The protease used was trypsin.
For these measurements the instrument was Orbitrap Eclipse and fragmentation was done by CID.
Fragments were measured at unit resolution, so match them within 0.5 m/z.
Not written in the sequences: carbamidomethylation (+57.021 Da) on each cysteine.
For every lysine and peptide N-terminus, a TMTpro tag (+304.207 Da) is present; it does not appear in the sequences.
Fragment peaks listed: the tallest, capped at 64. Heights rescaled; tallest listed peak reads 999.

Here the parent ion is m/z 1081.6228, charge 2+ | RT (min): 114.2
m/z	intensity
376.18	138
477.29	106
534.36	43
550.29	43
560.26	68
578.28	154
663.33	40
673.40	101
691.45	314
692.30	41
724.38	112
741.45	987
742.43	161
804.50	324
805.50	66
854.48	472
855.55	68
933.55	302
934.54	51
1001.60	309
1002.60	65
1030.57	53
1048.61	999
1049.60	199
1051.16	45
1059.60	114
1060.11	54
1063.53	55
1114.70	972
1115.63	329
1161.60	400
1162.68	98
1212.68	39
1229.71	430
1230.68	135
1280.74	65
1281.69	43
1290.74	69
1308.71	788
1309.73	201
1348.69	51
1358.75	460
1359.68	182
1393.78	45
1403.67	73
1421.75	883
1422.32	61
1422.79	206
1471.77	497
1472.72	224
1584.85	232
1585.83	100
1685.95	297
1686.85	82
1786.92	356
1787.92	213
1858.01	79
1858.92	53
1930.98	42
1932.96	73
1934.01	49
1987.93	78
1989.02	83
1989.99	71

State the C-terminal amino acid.
Arginine (R)

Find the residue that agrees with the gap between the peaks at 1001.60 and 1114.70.
Between the peaks lies a gap of 113.10, matching leucine or isoleucine (L/I), for which the residue mass is 113.08.

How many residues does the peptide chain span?
A total of 16 residues.

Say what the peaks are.
741.45 y6, 854.48 y7 +L, 1001.60 y8 +F, 1114.70 y9 +L, 1229.71 y10 +D, 1358.75 y11 +E, 1471.77 y12 +L, 1584.85 y13 +L, 1685.95 y14 +T, 1786.92 y15 +T, 376.18 b1 +A, 477.29 b2 +T, 578.28 b3 +T, 691.45 b4 +L, 804.50 b5 +L, 933.55 b6 +E, 1048.61 b7 +D, 1161.60 b8 +L, 1308.71 b9 +F, 1421.75 b10 +L, 724.38 y6-NH3, 1212.68 y10-NH3, 560.26 b3-H2O, 673.40 b4-H2O, 1030.57 b7-H2O, 1290.74 b9-H2O, 1403.67 b10-H2O, 550.29 a3, 663.33 a4, 1280.74 a9, 1393.78 a10, 692.30 b4 13C, 742.43 y6 13C, 805.50 b5 13C, 855.55 y7 13C, 934.54 b6 13C, 1002.60 y8 13C, 1049.60 b7 13C, 1115.63 y9 13C, 1162.68 b8 13C, 1230.68 y10 13C, 1309.73 b9 13C, 1359.68 y11 13C, 1472.72 y12 13C, 1585.83 y13 13C, 1686.85 y14 13C, 1787.92 y15 13C

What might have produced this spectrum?
ATTLLEDLFLPNLLER
Reliability: 99%

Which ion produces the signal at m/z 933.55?
The peak at m/z 933.55 is b6: the first 6 residues (ATTLLE), charge 1+.

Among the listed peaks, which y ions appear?
y6, y7, y8, y9, y10, y11, y12, y13, y14 and y15.

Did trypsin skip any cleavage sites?
Zero.